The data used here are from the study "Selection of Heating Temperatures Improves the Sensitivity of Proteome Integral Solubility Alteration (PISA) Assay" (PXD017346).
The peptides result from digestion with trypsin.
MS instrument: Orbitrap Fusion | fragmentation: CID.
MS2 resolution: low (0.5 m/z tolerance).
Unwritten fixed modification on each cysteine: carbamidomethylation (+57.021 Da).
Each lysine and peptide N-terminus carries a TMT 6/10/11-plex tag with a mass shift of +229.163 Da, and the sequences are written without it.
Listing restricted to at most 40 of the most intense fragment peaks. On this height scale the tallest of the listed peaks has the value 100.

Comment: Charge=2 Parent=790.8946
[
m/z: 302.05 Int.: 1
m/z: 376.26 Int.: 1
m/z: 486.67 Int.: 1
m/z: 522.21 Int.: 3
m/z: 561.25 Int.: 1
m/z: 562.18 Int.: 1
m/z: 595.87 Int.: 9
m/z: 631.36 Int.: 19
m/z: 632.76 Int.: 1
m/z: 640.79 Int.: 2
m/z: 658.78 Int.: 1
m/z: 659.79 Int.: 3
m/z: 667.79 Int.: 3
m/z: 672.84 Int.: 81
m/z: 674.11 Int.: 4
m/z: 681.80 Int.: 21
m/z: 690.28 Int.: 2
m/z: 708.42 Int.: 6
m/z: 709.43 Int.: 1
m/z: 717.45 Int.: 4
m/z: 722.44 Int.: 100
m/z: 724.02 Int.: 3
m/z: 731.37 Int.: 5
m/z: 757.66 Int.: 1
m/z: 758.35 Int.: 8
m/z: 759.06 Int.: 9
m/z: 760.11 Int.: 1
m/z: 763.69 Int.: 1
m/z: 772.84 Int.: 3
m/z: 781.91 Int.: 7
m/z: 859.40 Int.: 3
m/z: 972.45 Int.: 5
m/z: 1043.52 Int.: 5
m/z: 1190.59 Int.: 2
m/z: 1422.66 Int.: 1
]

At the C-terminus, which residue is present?
Threonine (T)

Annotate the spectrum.
y7 = 722.44, b5 = 859.40, b6 +I = 972.45, b7 +A = 1043.52, b7^2+ = 522.21, b8 +M(ox) = 1190.59, b8^2+ = 595.87, b9^2+ +A = 631.36, b10^2+ +T = 681.80, b11^2+ +V = 731.37, b10-H2O^2+ = 672.84, precursor-H2O^2+ = 781.91

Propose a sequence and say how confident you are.
FSHEEIAM(ox)ATVT
Assignment confidence: 99%
Competing matches: none in contention

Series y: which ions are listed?
y7.

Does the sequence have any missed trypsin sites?
No missed sites.

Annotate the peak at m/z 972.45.
m/z 972.45, ion b6, the first 6 residues (FSHEEI), charge 1+.